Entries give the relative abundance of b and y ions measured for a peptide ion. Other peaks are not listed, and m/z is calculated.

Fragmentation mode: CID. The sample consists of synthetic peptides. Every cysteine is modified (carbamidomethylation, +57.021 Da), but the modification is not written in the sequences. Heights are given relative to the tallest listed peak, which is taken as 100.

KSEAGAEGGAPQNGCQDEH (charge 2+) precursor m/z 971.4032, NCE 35
peak_mz: 285.119; intensity: 1; label: y2
peak_mz: 345.177; intensity: 4; label: b3
peak_mz: 416.214; intensity: 1; label: b4
peak_mz: 473.235; intensity: 3; label: b5
peak_mz: 528.205; intensity: 1; label: y4
peak_mz: 542.257; intensity: 1; label: b12^2+
peak_mz: 544.273; intensity: 4; label: b6
peak_mz: 578.228; intensity: 1; label: y10^2+
peak_mz: 673.315; intensity: 10; label: b7
peak_mz: 688.236; intensity: 2; label: y5
peak_mz: 730.337; intensity: 3; label: b8
peak_mz: 745.257; intensity: 11; label: y6
peak_mz: 763.800; intensity: 1; label: y15^2+
peak_mz: 787.358; intensity: 2; label: b9
peak_mz: 799.318; intensity: 2; label: y16^2+
peak_mz: 829.347; intensity: 2; label: b17^2+
peak_mz: 858.395; intensity: 49; label: b10
peak_mz: 859.300; intensity: 19; label: y7
peak_mz: 863.840; intensity: 1; label: y17^2+
peak_mz: 955.448; intensity: 4; label: b11
peak_mz: 1083.506; intensity: 10; label: b12
peak_mz: 1084.411; intensity: 100; label: y9
peak_mz: 1155.448; intensity: 10; label: y10
peak_mz: 1197.549; intensity: 11; label: b13
peak_mz: 1212.470; intensity: 8; label: y11
peak_mz: 1254.571; intensity: 3; label: b14
peak_mz: 1269.491; intensity: 24; label: y12
peak_mz: 1398.534; intensity: 4; label: y13
peak_mz: 1414.602; intensity: 3; label: b15
peak_mz: 1469.571; intensity: 3; label: y14
peak_mz: 1526.592; intensity: 9; label: y15
peak_mz: 1542.660; intensity: 1; label: b16
peak_mz: 1597.630; intensity: 3; label: y16
peak_mz: 1657.687; intensity: 13; label: b17
peak_mz: 1786.730; intensity: 8; label: b18
peak_mz: 1813.704; intensity: 3; label: y18

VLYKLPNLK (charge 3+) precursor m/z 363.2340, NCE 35
peak_mz: 147.113; intensity: 1; label: y1
peak_mz: 213.160; intensity: 15; label: b2
peak_mz: 236.150; intensity: 1; label: y4^2+
peak_mz: 252.663; intensity: 1; label: b4^2+
peak_mz: 260.197; intensity: 1; label: y2
peak_mz: 309.205; intensity: 1; label: b5^2+
peak_mz: 356.739; intensity: 3; label: y6^2+
peak_mz: 357.731; intensity: 1; label: b6^2+
peak_mz: 374.240; intensity: 1; label: y3
peak_mz: 376.223; intensity: 1; label: b3
peak_mz: 414.753; intensity: 1; label: b7^2+
peak_mz: 438.271; intensity: 100; label: y7^2+
peak_mz: 471.293; intensity: 3; label: y4
peak_mz: 471.295; intensity: 3; label: b8^2+
peak_mz: 494.813; intensity: 19; label: y8^2+
peak_mz: 504.318; intensity: 1; label: b4
peak_mz: 584.377; intensity: 4; label: y5
peak_mz: 617.402; intensity: 1; label: b5
peak_mz: 712.472; intensity: 1; label: y6
peak_mz: 714.455; intensity: 1; label: b6
peak_mz: 828.498; intensity: 1; label: b7
peak_mz: 875.535; intensity: 1; label: y7

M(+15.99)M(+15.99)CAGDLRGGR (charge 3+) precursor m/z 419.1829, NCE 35
peak_mz: 145.085; intensity: 1; label: y3^2+
peak_mz: 175.119; intensity: 1; label: y1
peak_mz: 223.135; intensity: 1; label: y4^2+
peak_mz: 232.140; intensity: 1; label: y2
peak_mz: 279.677; intensity: 100; label: y5^2+
peak_mz: 289.162; intensity: 1; label: y3
peak_mz: 295.078; intensity: 3; label: b2
peak_mz: 337.191; intensity: 1; label: y6^2+
peak_mz: 365.701; intensity: 3; label: y7^2+
peak_mz: 401.220; intensity: 16; label: y8^2+
peak_mz: 445.263; intensity: 1; label: y4
peak_mz: 455.109; intensity: 1; label: b3
peak_mz: 481.235; intensity: 16; label: y9^2+
peak_mz: 484.193; intensity: 1; label: b8^2+
peak_mz: 526.146; intensity: 1; label: b4
peak_mz: 541.215; intensity: 1; label: b10^2+
peak_mz: 554.753; intensity: 2; label: y10^2+
peak_mz: 558.347; intensity: 1; label: y5
peak_mz: 583.167; intensity: 1; label: b5
peak_mz: 698.194; intensity: 22; label: b6
peak_mz: 730.395; intensity: 1; label: y7

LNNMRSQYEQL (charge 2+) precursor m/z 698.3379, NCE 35
peak_mz: 228.134; intensity: 3; label: b2
peak_mz: 260.160; intensity: 8; label: y2
peak_mz: 315.163; intensity: 1; label: b5^2+
peak_mz: 342.177; intensity: 2; label: b3
peak_mz: 389.203; intensity: 4; label: y3
peak_mz: 473.218; intensity: 1; label: b4
peak_mz: 504.240; intensity: 4; label: b8^2+
peak_mz: 527.753; intensity: 1; label: y8^2+
peak_mz: 552.266; intensity: 10; label: y4
peak_mz: 568.761; intensity: 10; label: b9^2+
peak_mz: 584.774; intensity: 2; label: y9^2+
peak_mz: 629.319; intensity: 13; label: b5
peak_mz: 632.791; intensity: 100; label: b10^2+
peak_mz: 641.796; intensity: 3; label: y10^2+
peak_mz: 680.325; intensity: 16; label: y5
peak_mz: 716.351; intensity: 3; label: b6
peak_mz: 767.357; intensity: 8; label: y6
peak_mz: 844.409; intensity: 21; label: b7
peak_mz: 923.458; intensity: 6; label: y7
peak_mz: 1007.473; intensity: 26; label: b8
peak_mz: 1054.499; intensity: 2; label: y8
peak_mz: 1136.515; intensity: 31; label: b9
peak_mz: 1168.542; intensity: 6; label: y9

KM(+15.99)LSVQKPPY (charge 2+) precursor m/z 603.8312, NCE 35
peak_mz: 182.081; intensity: 1; label: y1
peak_mz: 276.138; intensity: 3; label: b2
peak_mz: 279.134; intensity: 24; label: y2
peak_mz: 288.165; intensity: 1; label: b5^2+
peak_mz: 316.674; intensity: 1; label: y5^2+
peak_mz: 352.194; intensity: 1; label: b6^2+
peak_mz: 366.208; intensity: 1; label: y6^2+
peak_mz: 376.187; intensity: 100; label: y3
peak_mz: 389.222; intensity: 3; label: b3
peak_mz: 416.241; intensity: 1; label: b7^2+
peak_mz: 464.768; intensity: 8; label: b8^2+
peak_mz: 476.254; intensity: 8; label: b4
peak_mz: 504.282; intensity: 15; label: y4
peak_mz: 513.294; intensity: 7; label: b9^2+
peak_mz: 539.784; intensity: 7; label: y9^2+
peak_mz: 575.322; intensity: 20; label: b5
peak_mz: 632.340; intensity: 6; label: y5
peak_mz: 703.381; intensity: 13; label: b6
peak_mz: 731.409; intensity: 7; label: y6
peak_mz: 818.441; intensity: 11; label: y7
peak_mz: 831.476; intensity: 69; label: b7
peak_mz: 928.528; intensity: 6; label: b8
peak_mz: 931.525; intensity: 13; label: y8
peak_mz: 1025.581; intensity: 1; label: b9
peak_mz: 1078.560; intensity: 15; label: y9

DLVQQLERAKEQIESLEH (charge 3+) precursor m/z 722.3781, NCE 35
peak_mz: 229.118; intensity: 13; label: b2
peak_mz: 243.121; intensity: 2; label: y4^2+
peak_mz: 285.119; intensity: 6; label: y2
peak_mz: 307.643; intensity: 1; label: y5^2+
peak_mz: 328.187; intensity: 10; label: b3
peak_mz: 364.185; intensity: 1; label: y6^2+
peak_mz: 398.203; intensity: 4; label: y3
peak_mz: 428.214; intensity: 1; label: y7^2+
peak_mz: 456.245; intensity: 4; label: b4
peak_mz: 485.235; intensity: 29; label: y4
peak_mz: 491.769; intensity: 3; label: b8^2+
peak_mz: 492.735; intensity: 2; label: y8^2+
peak_mz: 527.288; intensity: 3; label: b9^2+
peak_mz: 556.783; intensity: 4; label: y9^2+
peak_mz: 584.304; intensity: 8; label: b5
peak_mz: 591.336; intensity: 5; label: b10^2+
peak_mz: 592.301; intensity: 5; label: y10^2+
peak_mz: 614.278; intensity: 33; label: y5
peak_mz: 655.857; intensity: 22; label: b11^2+
peak_mz: 670.352; intensity: 26; label: y11^2+
peak_mz: 697.388; intensity: 10; label: b6
peak_mz: 727.362; intensity: 13; label: y6
peak_mz: 734.873; intensity: 14; label: y12^2+
peak_mz: 776.428; intensity: 18; label: b13^2+
peak_mz: 791.415; intensity: 33; label: y13^2+
peak_mz: 826.430; intensity: 11; label: b7
peak_mz: 840.949; intensity: 19; label: b14^2+
peak_mz: 855.421; intensity: 62; label: y7
peak_mz: 855.444; intensity: 62; label: y14^2+
peak_mz: 884.465; intensity: 12; label: b15^2+
peak_mz: 919.474; intensity: 66; label: y15^2+
peak_mz: 941.007; intensity: 13; label: b16^2+
peak_mz: 969.008; intensity: 53; label: y16^2+
peak_mz: 982.532; intensity: 23; label: b8
peak_mz: 984.463; intensity: 42; label: y8
peak_mz: 1005.529; intensity: 100; label: b17^2+
peak_mz: 1025.550; intensity: 3; label: y17^2+
peak_mz: 1053.569; intensity: 41; label: b9
peak_mz: 1112.558; intensity: 4; label: y9
peak_mz: 1181.664; intensity: 13; label: b10
peak_mz: 1183.595; intensity: 4; label: y10
peak_mz: 1310.706; intensity: 4; label: b11
peak_mz: 1339.696; intensity: 1; label: y11
peak_mz: 1438.765; intensity: 1; label: b12
peak_mz: 1468.739; intensity: 1; label: y12
peak_mz: 1551.849; intensity: 1; label: b13
peak_mz: 1581.823; intensity: 1; label: y13
peak_mz: 1680.891; intensity: 1; label: b14

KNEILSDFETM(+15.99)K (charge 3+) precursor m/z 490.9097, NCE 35
peak_mz: 147.113; intensity: 3; label: y1
peak_mz: 198.102; intensity: 1; label: y3^2+
peak_mz: 243.140; intensity: 5; label: b4^2+
peak_mz: 243.145; intensity: 5; label: b2
peak_mz: 262.623; intensity: 5; label: y4^2+
peak_mz: 294.148; intensity: 6; label: y2
peak_mz: 299.682; intensity: 41; label: b5^2+
peak_mz: 336.157; intensity: 40; label: y5^2+
peak_mz: 343.198; intensity: 37; label: b6^2+
peak_mz: 372.188; intensity: 6; label: b3
peak_mz: 393.671; intensity: 42; label: y6^2+
peak_mz: 395.196; intensity: 57; label: y3
peak_mz: 400.711; intensity: 31; label: b7^2+
peak_mz: 437.187; intensity: 83; label: y7^2+
peak_mz: 474.245; intensity: 49; label: b8^2+
peak_mz: 485.272; intensity: 82; label: b4
peak_mz: 493.729; intensity: 1; label: y8^2+
peak_mz: 524.238; intensity: 86; label: y4
peak_mz: 538.767; intensity: 42; label: b9^2+
peak_mz: 550.271; intensity: 4; label: y9^2+
peak_mz: 589.290; intensity: 7; label: b10^2+
peak_mz: 598.356; intensity: 100; label: b5
peak_mz: 614.792; intensity: 5; label: y10^2+
peak_mz: 662.808; intensity: 25; label: b11^2+
peak_mz: 671.307; intensity: 69; label: y5
peak_mz: 685.388; intensity: 29; label: b6
peak_mz: 786.334; intensity: 33; label: y6
peak_mz: 800.415; intensity: 46; label: b7
peak_mz: 873.366; intensity: 36; label: y7
peak_mz: 947.483; intensity: 3; label: b8
peak_mz: 986.450; intensity: 1; label: y8
peak_mz: 1076.526; intensity: 1; label: b9